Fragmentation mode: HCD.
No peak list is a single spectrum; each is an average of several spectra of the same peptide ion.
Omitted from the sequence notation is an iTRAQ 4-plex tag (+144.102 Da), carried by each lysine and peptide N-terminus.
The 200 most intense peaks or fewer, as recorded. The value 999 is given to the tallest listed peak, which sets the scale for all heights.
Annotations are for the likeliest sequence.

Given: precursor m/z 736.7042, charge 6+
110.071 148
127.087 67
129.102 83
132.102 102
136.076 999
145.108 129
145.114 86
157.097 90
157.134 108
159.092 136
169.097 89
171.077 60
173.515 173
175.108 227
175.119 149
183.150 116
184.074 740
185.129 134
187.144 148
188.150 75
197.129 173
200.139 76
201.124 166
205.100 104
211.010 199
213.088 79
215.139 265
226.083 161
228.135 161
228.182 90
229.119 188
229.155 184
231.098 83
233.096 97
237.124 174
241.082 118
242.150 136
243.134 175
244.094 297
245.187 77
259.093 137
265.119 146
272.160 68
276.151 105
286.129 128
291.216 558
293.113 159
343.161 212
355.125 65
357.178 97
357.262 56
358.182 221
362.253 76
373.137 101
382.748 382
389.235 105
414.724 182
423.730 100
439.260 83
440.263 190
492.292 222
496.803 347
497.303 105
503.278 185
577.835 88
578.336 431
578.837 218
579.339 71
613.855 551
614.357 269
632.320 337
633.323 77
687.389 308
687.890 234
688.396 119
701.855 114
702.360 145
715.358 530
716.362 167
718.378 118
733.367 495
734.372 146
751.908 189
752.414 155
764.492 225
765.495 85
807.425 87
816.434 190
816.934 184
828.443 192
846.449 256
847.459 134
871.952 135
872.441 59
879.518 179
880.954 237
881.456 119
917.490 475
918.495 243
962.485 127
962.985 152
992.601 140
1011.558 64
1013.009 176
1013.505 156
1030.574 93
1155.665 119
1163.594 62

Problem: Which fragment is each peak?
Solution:
291.216  y1 +K
492.292  y3 +SN
764.492  y4 +K
382.748  y4(2+)
879.518  y5 +D
440.263  y5(2+)
992.601  y6 +L
496.803  y6(2+)
1155.665  y7 +Y
578.336  y7(2+)
613.855  y8(2+) +A
687.389  y9(2+) +F
751.908  y10(2+) +E
816.434  y11(2+) +E
880.954  y12(2+) +E
962.485  y13(2+) +Y
1013.009  y14(2+) +T
1163.594  y17(2+) +STL
276.151  b1 +M
389.235  b2 +I
503.278  b3 +N
632.320  b4 +E
733.367  b5 +T
846.449  b6 +I
917.490  b7 +A
1030.574  b8 +I
807.425  y11-H2O(2+)
871.952  y12-H2O(2+)
872.441  y12-NH3(2+)
715.358  b5-H2O
828.443  b6-H2O
157.134  internal-IA-CO
185.129  internal-IA
187.144  internal-TI-CO
197.129  internal-TI-H2O
200.139  internal-IN-CO
201.124  internal-EV-CO
205.100  internal-TM-CO
213.088  internal-ET-H2O
215.139  internal-TI
226.083  internal-NE-H2O
228.135  internal-IN
229.119  internal-EV
231.098  internal-ET
233.096  internal-TM
237.124  internal-TY-CO
241.082  internal-EE-H2O
243.134  internal-IE
244.094  internal-NE
259.093  internal-EE
265.119  internal-TY
293.113  internal-YE
343.161  internal-NEV
355.125  internal-ENE-H2O
357.178  internal-INE
373.137  internal-ENE
136.076  imm(Y)
145.108  whole tag
497.303  y6(2+) isotope
578.837  y7(2+) isotope
579.339  y7(2+) 2nd isotope
614.357  y8(2+) isotope
633.323  b4 isotope
687.890  y9(2+) isotope
688.396  y9(2+) 2nd isotope
716.362  b5-H2O isotope
734.372  b5 isotope
752.414  y10(2+) isotope
765.495  y4 isotope
816.934  y11(2+) isotope
847.459  b6 isotope
881.456  y12(2+) isotope
918.495  b7 isotope
962.985  y13(2+) isotope
1013.505  y14(2+) isotope

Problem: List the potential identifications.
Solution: MINETIAIENEVENLTMSTLTYEEEFAYLDKSNK 99%